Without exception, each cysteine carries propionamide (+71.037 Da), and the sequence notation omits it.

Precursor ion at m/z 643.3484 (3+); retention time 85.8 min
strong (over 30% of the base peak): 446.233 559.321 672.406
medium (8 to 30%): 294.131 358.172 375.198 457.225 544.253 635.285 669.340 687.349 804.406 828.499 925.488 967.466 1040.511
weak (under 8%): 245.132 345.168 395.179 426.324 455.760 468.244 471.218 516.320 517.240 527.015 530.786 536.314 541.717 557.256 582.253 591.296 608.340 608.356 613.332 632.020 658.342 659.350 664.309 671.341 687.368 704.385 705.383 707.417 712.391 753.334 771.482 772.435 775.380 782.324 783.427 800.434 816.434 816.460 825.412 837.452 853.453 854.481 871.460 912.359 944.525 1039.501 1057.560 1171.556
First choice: AGTCLGILANDGVLLAAER
Confidence: confident
Competing matches: none in contention
Molecular formula: C82H142N24O27S; Calculated mass: 1927.0197 Da; Precursor mass error: +1.9 ppm; Explained intensity: 49%; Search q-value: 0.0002; Protein match: Proteasome subunit alpha type-4 (PSMA4, P25789); Position in protein: 31-49; Species: Homo sapiens; Precursor neutral mass: 1927.023 Da; Specificity: one end was not made by the enzyme
Fragment matches: 358.172 is y3-NH3 | 375.198 is y3 | 446.233 is y4 | 517.240 is b5 | 559.321 is y5 | 659.350 is a7 | 669.340 is b7-H2O | 672.406 is y6 | 687.349 is b7 | 771.482 is y7 | 772.435 is a8 | 800.434 is b8 | 828.499 is y8 | 853.453 is b9-H2O | 871.460 is b9 | 1057.560 is y10

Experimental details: Sample species: Homo sapiens. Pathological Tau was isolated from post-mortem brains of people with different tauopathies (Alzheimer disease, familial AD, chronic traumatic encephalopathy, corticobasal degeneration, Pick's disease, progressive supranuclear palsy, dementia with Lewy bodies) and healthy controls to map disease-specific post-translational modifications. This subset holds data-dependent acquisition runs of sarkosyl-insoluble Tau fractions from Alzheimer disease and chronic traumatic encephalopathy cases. Experimental condition: material: cerebral cortex; clinical group: chronic traumatic encephalopathy; extract: sarkosyl-insoluble fraction. Enzyme used for proteolysis: trypsin. For these measurements the instrument was timsTOF Pro.